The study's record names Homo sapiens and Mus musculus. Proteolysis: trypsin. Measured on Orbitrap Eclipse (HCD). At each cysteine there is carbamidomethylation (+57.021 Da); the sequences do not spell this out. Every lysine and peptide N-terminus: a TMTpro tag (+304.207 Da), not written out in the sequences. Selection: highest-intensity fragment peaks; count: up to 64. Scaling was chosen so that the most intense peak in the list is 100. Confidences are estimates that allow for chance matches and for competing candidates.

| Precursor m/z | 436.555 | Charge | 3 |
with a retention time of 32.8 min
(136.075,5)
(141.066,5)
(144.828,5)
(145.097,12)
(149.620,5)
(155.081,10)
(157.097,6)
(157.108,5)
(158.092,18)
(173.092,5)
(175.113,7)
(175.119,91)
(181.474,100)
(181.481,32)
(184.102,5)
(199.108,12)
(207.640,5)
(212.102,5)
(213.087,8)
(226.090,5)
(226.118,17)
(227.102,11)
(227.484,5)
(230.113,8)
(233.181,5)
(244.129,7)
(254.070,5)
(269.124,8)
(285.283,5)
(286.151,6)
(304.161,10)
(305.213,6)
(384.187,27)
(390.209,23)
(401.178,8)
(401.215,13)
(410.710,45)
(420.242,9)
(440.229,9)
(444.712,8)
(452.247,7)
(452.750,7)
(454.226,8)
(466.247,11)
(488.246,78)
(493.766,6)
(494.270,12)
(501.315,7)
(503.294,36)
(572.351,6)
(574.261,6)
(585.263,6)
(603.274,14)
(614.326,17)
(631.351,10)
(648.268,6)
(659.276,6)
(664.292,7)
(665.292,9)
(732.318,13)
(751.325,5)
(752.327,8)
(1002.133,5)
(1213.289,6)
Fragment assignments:
175.119	y1
304.161	y2
401.215	y3
488.246	y4
603.274	y5
732.318	y6
444.712	y7^2
420.242	b1
410.710	b4^2
454.226	b5^2
157.108	y1-H2O
158.092	y1-NH3
286.151	y2-H2O
384.187	y3-NH3
585.263	y5-H2O
401.178	internal-RED
305.213	cleaved tag
Suggested sequence: DREDSPER
Confidence: 99%
Backbone bonds with an ion: 7 of 7